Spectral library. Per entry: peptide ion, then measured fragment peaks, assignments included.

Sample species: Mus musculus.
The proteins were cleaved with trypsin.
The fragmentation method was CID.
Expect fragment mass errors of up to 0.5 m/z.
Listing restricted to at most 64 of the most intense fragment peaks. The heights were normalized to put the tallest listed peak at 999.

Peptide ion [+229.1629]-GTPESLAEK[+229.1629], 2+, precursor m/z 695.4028
230.15 187
287.14 120 b1
331.16 44
344.07 95
358.99 72 y1-NH3
360.11 218 a2
376.13 401 y1
388.13 401 b2
458.18 58
505.18 136 y2
512.17 49
576.13 274 y3
586.29 132
602.19 194
614.11 341 b4
616.86 86
617.81 57
618.43 89
625.15 44
631.01 212
631.84 105
642.97 55
652.27 88
654.95 64
657.07 166
660.19 149
663.01 166
664.00 51
668.79 80
669.74 64
672.19 55 y4-NH3
673.30 687
677.21 113
678.58 78
680.53 52
683.12 43 b5-H2O
686.17 999 precursor-H2O++
687.19 110
689.26 141 y4
701.08 67 b5
771.06 47
771.87 62
776.18 298 y5
786.07 44
788.11 180
814.17 217 b6
869.22 46
885.16 193 b7
886.03 67 b7 isotope
932.11 43
1002.31 930 y7
1003.40 111 y7 isotope
1014.14 288 b8
1014.89 92
1032.06 99
1103.46 85 y8
1160.28 124
1214.28 47
1231.37 190
1232.32 344
1233.27 132
1234.33 243
1235.32 320
1236.40 51
Match confidence: 99%

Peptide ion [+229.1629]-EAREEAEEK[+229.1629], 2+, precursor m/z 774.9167
230.32 44
331.17 16 a1
359.19 48
376.38 159 y1
447.45 16
505.28 191 y2
506.14 23 y2 isotope
523.11 23
544.29 46
560.09 21
586.27 51 b3
587.11 68
595.84 999 y8++
634.20 26 y3
651.55 16
660.20 18
686.24 16
687.49 51
688.64 28
696.13 170
697.18 112
697.93 50
705.18 184 y4
706.17 35 y4 isotope
711.36 22
715.29 36 b4
717.16 20
717.79 23
725.09 19
729.36 25
730.75 20
743.65 17
744.84 263
745.67 25
752.69 19
753.84 90
754.80 32
757.61 204
758.89 30
759.89 19
766.09 673 precursor-H2O++
767.25 18
816.27 30
827.24 20
834.39 35 y5
844.32 162 b5
845.34 21 b5 isotope
945.31 35 y6-H2O
963.40 102 y6
1044.54 210 b7
1145.31 21
1173.61 196 b8
1190.50 44 y8
1191.45 81
1192.30 18
1319.52 26
1374.32 23
1375.50 17
1376.43 25
1390.57 52
1391.48 126
1392.46 62
1393.48 153
1394.50 102
Match confidence: 99%

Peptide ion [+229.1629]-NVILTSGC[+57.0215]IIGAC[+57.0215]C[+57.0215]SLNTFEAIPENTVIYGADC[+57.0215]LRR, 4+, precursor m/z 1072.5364
443.08 52
548.83 125
556.13 90 b3
562.34 69 y9++
650.80 77
669.25 126 b4
679.45 112 b11++
714.62 121
715.61 70
770.23 77
832.49 999 y14++
833.46 283
889.17 141 y15++
924.27 120
925.21 102
948.07 52
953.72 64
977.80 57
989.08 97 y17++
990.78 150
996.72 217 y26+++
1034.43 141 y27+++
1038.35 52
1052.09 81
1057.71 54
1062.46 101 y18++
1063.16 61
1063.80 74
1104.39 52
1113.50 125 y19++
1139.71 49
1161.28 185 y20-H2O++
1162.16 54
1170.20 112 y20++
1170.96 125
1187.35 86
1188.37 106
1189.56 51
1226.61 49 y21++
1227.25 49
1256.39 66 b21++
1270.60 85 y22++
1300.54 208 b10
1301.42 179 b10 isotope
1302.39 71
1303.36 57
1304.54 54
1313.38 199
1342.21 74
1350.69 199
1422.02 52
1428.52 75
1429.51 63
1430.31 191 y24++
1430.94 105
1431.65 75
1466.72 72
1485.71 106
1486.74 56
1494.20 208 y26++
1494.86 210
1495.60 68
1542.67 58
1551.69 92
Match confidence: 99%

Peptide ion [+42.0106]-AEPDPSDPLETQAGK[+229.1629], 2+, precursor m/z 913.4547
376.30 66 y1
433.30 66 y2
489.26 28
504.31 46 y3
512.19 109
600.16 19
632.24 40 y4
639.26 28 b6
685.32 46
686.30 262 y11++
733.42 125 y5
747.29 23
754.07 42
783.40 50 y13-H2O++
786.30 41
787.38 25
792.34 999 y13++
847.95 28
856.90 628 y14++
862.39 35 y6
863.96 22
867.50 17
878.26 32
880.22 20
883.13 43
884.39 19
885.28 78
886.52 35
890.57 22
891.44 38
894.21 36
896.65 64
897.43 19
899.45 160
904.59 192 precursor-H2O++
923.81 20
946.23 28
960.57 17
962.18 26
973.99 26
976.97 27
978.26 18
980.26 29
990.48 21
994.20 17
1022.58 19
1027.39 19
1039.38 41
1040.37 51
1044.02 19
1054.44 18
1072.45 188 y8
1073.47 24 y8 isotope
1079.49 22
1093.43 59 b10
1140.39 39
1141.51 44
1187.59 60 y9
1226.58 17
1337.27 39
1371.71 22 y11
1393.69 51 b13
1450.56 55 b14
1668.73 27
Match confidence: 99%